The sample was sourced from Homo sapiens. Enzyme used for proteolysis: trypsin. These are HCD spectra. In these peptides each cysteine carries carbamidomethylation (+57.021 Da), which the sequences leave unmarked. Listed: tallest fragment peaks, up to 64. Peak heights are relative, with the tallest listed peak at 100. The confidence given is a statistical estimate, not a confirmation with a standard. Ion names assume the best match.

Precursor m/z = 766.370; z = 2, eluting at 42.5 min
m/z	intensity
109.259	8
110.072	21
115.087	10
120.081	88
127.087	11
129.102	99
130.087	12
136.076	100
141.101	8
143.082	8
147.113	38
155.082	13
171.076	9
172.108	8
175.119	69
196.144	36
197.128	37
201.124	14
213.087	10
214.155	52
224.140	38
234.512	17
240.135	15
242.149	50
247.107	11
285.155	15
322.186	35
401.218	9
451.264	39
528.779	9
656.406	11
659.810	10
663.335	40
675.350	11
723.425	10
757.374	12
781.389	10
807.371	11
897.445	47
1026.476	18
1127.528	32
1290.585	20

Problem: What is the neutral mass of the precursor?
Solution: First m/z − 1.00728, then × 2: 1530.725 Da.

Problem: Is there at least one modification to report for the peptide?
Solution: No reportable modification.

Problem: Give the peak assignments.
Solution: 175.12 y1+, 451.26 y3+, 663.34 y5+, 897.45 y7+, 1026.48 y8+, 1127.53 y9+, 1290.59 y10+, 242.15 b2+, 224.14 b2-H2O+, 214.16 a2+, 757.37 parent-H2O++, 213.09 int PD, 120.08 imm. F, 136.08 imm. Y

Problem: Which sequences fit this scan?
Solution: QLYTESFPDLYR (0.90)

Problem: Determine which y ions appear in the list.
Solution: y1, y3, y5, y7, y8, y9 and y10.